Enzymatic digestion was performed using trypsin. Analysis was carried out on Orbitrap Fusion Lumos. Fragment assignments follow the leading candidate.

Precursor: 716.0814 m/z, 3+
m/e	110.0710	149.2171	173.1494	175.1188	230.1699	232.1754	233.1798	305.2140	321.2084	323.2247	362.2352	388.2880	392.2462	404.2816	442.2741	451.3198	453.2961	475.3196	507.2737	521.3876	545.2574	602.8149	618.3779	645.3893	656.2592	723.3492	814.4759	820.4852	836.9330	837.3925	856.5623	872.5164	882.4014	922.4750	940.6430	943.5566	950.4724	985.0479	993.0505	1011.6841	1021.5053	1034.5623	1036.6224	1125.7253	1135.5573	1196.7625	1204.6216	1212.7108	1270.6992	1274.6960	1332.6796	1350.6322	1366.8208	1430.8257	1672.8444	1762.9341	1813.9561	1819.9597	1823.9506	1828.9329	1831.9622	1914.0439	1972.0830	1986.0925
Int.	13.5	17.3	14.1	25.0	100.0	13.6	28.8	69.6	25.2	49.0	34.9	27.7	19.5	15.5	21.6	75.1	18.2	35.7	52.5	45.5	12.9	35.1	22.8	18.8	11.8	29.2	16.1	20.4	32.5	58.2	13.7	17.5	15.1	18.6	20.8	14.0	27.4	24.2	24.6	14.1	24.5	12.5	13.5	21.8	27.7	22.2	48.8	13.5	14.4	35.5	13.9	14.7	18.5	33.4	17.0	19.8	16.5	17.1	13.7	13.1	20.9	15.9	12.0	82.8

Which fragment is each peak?
451.32 = y1; 940.64 = y3; 1011.68 = y4; 1125.73 = y5; 1196.76 = y6; 820.49 = y10^2; 392.25 = b1; 507.27 = b2; 723.35 = b4; 837.39 = b5; 950.47 = b6; 1021.51 = b7; 1135.56 = b8; 922.48 = a6; 305.21 = whole tag

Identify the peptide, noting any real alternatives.
[+304.2071]-SDSENLANAGK[+304.2071]K[+304.2071]
Match confidence: 99%
Competing matches: none